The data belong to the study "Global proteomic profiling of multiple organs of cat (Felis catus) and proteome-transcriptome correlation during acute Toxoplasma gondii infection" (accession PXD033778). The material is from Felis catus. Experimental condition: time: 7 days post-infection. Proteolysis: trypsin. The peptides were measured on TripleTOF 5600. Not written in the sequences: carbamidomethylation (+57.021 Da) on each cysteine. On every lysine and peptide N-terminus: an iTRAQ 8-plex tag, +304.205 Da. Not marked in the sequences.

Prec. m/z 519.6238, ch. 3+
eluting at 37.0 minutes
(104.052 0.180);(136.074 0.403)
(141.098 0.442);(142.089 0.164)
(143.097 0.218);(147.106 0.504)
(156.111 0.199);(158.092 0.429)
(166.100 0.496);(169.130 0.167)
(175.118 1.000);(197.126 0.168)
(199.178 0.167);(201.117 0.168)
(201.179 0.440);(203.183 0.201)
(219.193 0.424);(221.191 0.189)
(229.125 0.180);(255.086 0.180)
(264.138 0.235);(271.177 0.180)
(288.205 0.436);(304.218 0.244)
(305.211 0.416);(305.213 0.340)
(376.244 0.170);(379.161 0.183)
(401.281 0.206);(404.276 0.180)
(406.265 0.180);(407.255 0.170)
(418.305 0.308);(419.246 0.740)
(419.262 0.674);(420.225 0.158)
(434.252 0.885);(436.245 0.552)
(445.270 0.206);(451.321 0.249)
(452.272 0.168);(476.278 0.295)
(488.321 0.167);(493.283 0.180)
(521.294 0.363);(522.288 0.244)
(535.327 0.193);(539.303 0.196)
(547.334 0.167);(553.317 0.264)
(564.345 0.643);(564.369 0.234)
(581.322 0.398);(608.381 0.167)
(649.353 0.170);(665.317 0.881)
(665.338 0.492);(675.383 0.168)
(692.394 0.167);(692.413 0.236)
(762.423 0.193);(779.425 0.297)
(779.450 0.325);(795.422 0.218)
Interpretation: NMDLSQYIIR [90%]
Precursor error: +10.3 ppm; Backbone bonds with an ion: 8 of 9; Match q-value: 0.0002; Protein: RNA cytidine acetyltransferase (NAT10, A0ABI7Z4R4); Residues: 957-966; Organism: Felis catus
Interpreted peaks:
(104.052 0.180) imm. M;(136.074 0.403) imm. Y
(141.098 0.442) unassigned;(142.089 0.164) unassigned
(143.097 0.218) unassigned;(147.106 0.504) unassigned
(156.111 0.199) unassigned;(158.092 0.429) y1-NH3
(166.100 0.496) unassigned;(169.130 0.167) unassigned
(175.118 1.000) y1;(197.126 0.168) unassigned
(199.178 0.167) unassigned;(201.117 0.168) unassigned
(201.179 0.440) unassigned;(203.183 0.201) unassigned
(219.193 0.424) unassigned;(221.191 0.189) unassigned
(229.125 0.180) unassigned;(255.086 0.180) unassigned
(264.138 0.235) unassigned;(271.177 0.180) y2-NH3
(288.205 0.436) y2;(304.218 0.244) unassigned
(305.211 0.416) unassigned;(305.213 0.340) cleaved tag
(376.244 0.170) unassigned;(379.161 0.183) SQY internal
(401.281 0.206) y3;(404.276 0.180) unassigned
(406.265 0.180) unassigned;(407.255 0.170) unassigned
(418.305 0.308) unassigned;(419.246 0.740) unassigned
(419.262 0.674) b1;(420.225 0.158) unassigned
(434.252 0.885) unassigned;(436.245 0.552) unassigned
(445.270 0.206) unassigned;(451.321 0.249) unassigned
(452.272 0.168) unassigned;(476.278 0.295) unassigned
(488.321 0.167) unassigned;(493.283 0.180) unassigned
(521.294 0.363) unassigned;(522.288 0.244) unassigned
(535.327 0.193) unassigned;(539.303 0.196) unassigned
(547.334 0.167) y4-NH3;(553.317 0.264) unassigned
(564.345 0.643) y4;(564.369 0.234) unassigned
(581.322 0.398) unassigned;(608.381 0.167) unassigned
(649.353 0.170) unassigned;(665.317 0.881) b3
(665.338 0.492) unassigned;(675.383 0.168) y5-NH3
(692.394 0.167) unassigned;(692.413 0.236) y5
(762.423 0.193) y6-NH3;(779.425 0.297) unassigned
(779.450 0.325) y6;(795.422 0.218) unassigned